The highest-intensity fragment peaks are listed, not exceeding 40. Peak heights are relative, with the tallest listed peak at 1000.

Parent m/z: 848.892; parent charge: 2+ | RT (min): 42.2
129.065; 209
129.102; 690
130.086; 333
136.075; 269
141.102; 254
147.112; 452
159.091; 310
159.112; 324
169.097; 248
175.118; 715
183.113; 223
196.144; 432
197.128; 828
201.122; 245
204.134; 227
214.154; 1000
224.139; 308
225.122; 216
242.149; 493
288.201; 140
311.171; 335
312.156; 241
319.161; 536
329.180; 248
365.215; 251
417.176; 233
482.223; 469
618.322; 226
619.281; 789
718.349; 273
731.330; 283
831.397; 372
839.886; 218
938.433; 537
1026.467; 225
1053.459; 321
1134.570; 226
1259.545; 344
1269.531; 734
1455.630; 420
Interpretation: QLSVSEDGYVHYGDK, probability 0.99
Elemental formula: C74H109N19O27; Intensity explained: 62%; Protein: Cilia- and flagella-associated protein 161 (Cfap161, Q6P8Y0); Location: 55-69; Organism: Mus musculus; Neutral mass: 1695.769 Da
Peak labels:
m/z 129.102: y1-H2O
m/z 130.086: y1-NH3
m/z 136.075: imm Y
m/z 147.112: y1
m/z 183.113: internal LS-H2O
m/z 201.122: internal LS
m/z 214.154: a2
m/z 224.139: b2-H2O
m/z 225.122: b2-NH3
m/z 242.149: b2
m/z 311.171: b3-H2O
m/z 312.156: b3-NH3
m/z 319.161: y3
m/z 329.180: b3
m/z 482.223: y4
m/z 619.281: y5
m/z 718.349: y6
m/z 839.886: precursor-H2O^2+
m/z 938.433: y8
m/z 1053.459: y9
m/z 1269.531: y11
m/z 1455.630: y13

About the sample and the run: Sample species: Mus musculus. Experimental condition: material: male germ cells; time: round spermatids; fraction: fraction 1. Proteins were proteolysed with trypsin. Mass spectrometer: Q Exactive HF. Fragmentation method: HCD.